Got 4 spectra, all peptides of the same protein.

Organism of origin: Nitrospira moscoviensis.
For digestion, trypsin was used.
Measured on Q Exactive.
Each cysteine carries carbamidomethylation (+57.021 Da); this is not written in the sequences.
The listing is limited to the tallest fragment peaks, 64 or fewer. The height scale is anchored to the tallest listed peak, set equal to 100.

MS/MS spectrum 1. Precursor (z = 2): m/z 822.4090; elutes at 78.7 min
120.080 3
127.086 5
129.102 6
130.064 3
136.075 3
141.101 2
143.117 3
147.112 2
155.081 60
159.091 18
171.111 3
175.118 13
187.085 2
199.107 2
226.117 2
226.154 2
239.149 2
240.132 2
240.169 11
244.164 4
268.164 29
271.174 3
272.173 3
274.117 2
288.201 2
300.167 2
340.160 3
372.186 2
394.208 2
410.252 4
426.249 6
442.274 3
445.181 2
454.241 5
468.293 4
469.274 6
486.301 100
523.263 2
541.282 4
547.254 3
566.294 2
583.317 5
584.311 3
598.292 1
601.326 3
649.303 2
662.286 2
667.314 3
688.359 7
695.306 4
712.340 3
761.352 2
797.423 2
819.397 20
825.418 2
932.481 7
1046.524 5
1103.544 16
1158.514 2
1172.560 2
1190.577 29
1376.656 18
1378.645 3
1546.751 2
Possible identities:
  PGIWSGNIMSDPTLR [very strong]
Peaks accounted for:
486.301,y4
155.081,b2
268.164,b3
1190.577,y11
819.397,y7
159.091,imm W
1376.656,y12
1103.544,y10
175.118,y1
240.169,a3
932.481,y8
688.359,y6
426.249,a4
469.274,y4-17
127.086,a2
1046.524,y9
454.241,b4
583.317,y5-18
468.293,y4-18
695.306,b7-17
712.340,b7
143.117,internal GI-28
171.111,internal GI
272.173,internal IW-28
271.174,y2-17
601.326,y5
825.418,b8
1546.751,y14
300.167,internal IW
274.117,internal WS
523.263,b5-18
445.181,internal WSGN
372.186,internal SGNI
1172.560,y11-18
288.201,y2
199.107,internal PT
1158.514,b11
797.423,a8
598.292,b6

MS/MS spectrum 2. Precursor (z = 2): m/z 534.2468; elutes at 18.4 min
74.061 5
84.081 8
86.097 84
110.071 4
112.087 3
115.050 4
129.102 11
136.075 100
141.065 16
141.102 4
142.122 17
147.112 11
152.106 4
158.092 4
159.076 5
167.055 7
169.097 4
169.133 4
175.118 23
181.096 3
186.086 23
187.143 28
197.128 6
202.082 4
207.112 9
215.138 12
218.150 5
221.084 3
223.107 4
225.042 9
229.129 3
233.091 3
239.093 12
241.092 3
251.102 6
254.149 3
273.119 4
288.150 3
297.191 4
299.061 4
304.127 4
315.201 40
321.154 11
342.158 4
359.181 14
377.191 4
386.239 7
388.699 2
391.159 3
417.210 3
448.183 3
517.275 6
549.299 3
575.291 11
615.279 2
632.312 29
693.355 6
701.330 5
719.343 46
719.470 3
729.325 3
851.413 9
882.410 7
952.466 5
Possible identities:
  GGAYSGPTW[Oxidation]R [strong]
Peaks accounted for:
136.075,imm Y
719.343,y6
632.312,y5
186.086,b3
175.118,y1
359.181,y2-18
575.291,y4
882.410,y7
74.061,imm T
701.330,y6-18
115.050,b2
158.092,a3
377.191,y2
112.087,imm R-17

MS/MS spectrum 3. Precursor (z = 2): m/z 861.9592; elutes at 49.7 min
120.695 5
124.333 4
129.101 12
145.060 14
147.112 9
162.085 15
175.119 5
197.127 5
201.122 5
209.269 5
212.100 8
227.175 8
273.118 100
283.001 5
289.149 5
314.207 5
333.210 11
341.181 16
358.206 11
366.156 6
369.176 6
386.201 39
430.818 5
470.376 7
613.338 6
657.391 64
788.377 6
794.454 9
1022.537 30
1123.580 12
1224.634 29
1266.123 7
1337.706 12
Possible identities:
  SGQLITTPMHPNISVK [very strong]
Peaks accounted for:
273.118,b3
657.391,y6
386.201,b4
1022.537,y9
1224.634,y11
145.060,b2
129.101,y1-18
1337.706,y12
1123.580,y10
358.206,a4
333.210,y3
147.112,y1
794.454,y7
212.100,internal PN
227.175,internal LI
366.156,internal PMH
369.176,b4-17
201.122,internal IS

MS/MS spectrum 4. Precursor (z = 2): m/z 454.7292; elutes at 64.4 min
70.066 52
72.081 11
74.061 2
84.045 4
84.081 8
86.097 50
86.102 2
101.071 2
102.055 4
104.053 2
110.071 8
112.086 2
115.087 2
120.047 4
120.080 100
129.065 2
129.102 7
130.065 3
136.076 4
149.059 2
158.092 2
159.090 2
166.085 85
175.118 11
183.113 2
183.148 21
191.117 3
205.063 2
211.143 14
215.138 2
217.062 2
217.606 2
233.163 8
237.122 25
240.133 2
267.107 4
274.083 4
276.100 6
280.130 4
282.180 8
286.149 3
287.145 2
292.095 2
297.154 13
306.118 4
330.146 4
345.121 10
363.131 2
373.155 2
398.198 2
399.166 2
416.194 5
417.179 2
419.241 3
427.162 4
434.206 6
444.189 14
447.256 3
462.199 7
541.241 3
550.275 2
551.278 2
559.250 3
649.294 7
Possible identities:
  AGM[Oxidation]SVPIAF [very strong]
Peaks accounted for:
120.080,imm F
166.085,y1
70.066,imm P
86.097,imm L/I
237.122,y2
183.148,internal PI-28
444.189,b5-18
211.143,internal PI
72.081,imm V
345.121,b4-18
282.180,internal PIA
462.199,b5
434.206,a5
276.100,b3
274.083,internal GM[Oxidation]S-18
541.241,b6-18
447.256,y4
559.250,b6
205.063,internal GM[Oxidation]
104.053,imm M
129.065,b2
101.071,a2
398.198,b5-64
292.095,internal GM[Oxidation]S
363.131,b4

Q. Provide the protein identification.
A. Putative Nitrite oxidoreductase, membrane subunit (NITMOv2_3624, A0A0K2GGE5).

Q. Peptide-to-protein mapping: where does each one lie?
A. SGQLITTPMHPNISVK (70-85), PGIWSGNIMSDPTLR (205-219), GGAYSGPTWR (256-265), AGMSVPIAF (284-292).

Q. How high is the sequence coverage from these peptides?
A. The peptides include 50 of the 316 residues of the protein (16%).